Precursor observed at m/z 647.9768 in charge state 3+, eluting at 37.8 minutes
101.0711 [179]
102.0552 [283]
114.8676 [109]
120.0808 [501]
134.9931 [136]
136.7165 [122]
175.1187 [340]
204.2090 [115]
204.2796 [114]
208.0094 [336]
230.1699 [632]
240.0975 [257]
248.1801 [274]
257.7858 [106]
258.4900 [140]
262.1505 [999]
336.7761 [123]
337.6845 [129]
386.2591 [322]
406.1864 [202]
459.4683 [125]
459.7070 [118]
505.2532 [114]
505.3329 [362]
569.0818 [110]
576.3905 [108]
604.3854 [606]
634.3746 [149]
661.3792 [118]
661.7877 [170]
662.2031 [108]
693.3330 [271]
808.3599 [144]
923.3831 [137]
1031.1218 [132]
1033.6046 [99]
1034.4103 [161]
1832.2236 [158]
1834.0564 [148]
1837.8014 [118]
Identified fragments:
175.1187: y1
406.1864: y3
505.2532: y4
693.3330: y6
808.3599: y7
923.3831: y8
505.3329: b2
634.3746: b3
1034.4103: y9-17
101.0711: immonium Q
102.0552: immonium E
120.0808: immonium F
230.1699: cleaved tag
Ranked matches:
1. FK[TMT6plex]EQEQDDSTVAC[Carbamidomethyl]R (prob. 0.99)
Calculated mass: 1940.9101 Da
Bonds covered: 8 of 13
Protein match: Lysine-specific demethylase 3B (Kdm3b, Q6ZPY7)
Position in protein: 926-939
Taxon: Mus musculus
Residues the ladder does not order: F1-K2, Q4-Q6, S9-T10, A12-C13

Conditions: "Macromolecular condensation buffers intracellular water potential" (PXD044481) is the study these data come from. Sample: Mus musculus. Conditions of this sample: material: primary lung fibroblasts; tmt channels: control, hypoosmotic, hyperosmotic, low temperature, high temperature (duplicates) mixed in one run. Digestion protease: trypsin. Instrument used: Q Exactive. Fragmentation used: HCD.